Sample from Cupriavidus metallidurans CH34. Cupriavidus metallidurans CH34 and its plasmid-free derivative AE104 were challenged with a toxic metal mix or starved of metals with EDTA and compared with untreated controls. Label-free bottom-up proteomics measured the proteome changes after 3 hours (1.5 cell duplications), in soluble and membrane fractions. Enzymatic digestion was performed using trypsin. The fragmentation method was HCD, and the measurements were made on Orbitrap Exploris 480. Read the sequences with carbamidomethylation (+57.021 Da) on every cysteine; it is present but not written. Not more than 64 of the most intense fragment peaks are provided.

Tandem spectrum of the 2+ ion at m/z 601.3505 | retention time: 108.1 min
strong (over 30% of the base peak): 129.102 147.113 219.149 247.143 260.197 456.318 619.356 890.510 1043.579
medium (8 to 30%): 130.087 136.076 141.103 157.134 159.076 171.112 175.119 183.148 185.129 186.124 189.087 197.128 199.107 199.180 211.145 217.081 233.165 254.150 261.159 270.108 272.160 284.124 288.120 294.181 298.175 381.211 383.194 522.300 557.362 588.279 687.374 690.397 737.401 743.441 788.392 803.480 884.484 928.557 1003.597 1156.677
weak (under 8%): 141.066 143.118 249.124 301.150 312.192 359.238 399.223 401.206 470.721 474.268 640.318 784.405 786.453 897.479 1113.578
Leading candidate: TPLSIAPIFSR
Match confidence: very strong
Precursor mass error: -0.2 ppm
Matched intensity: 27%
Bonds covered: 7 of 10
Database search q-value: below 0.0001
Protein: ATP-dependent helicase (yoaA, Q1LP05)
Neutral mass: 1200.686 Da
Stretches of unproven order: T1-P2, I8-S10
Matched peaks:
y8: 890.51
y5: 619.36
b2: 199.11
y6: 690.40
a2: 171.11
y9: 1003.60
y1: 175.12
y7: 803.48
internal PLS: 298.18
internal SIA-H2O: 254.15
y4: 522.30
b4-H2O: 381.21
b3-H2O: 294.18
internal SIA: 272.16
b4: 399.22
y7-NH3: 786.45
b3: 312.19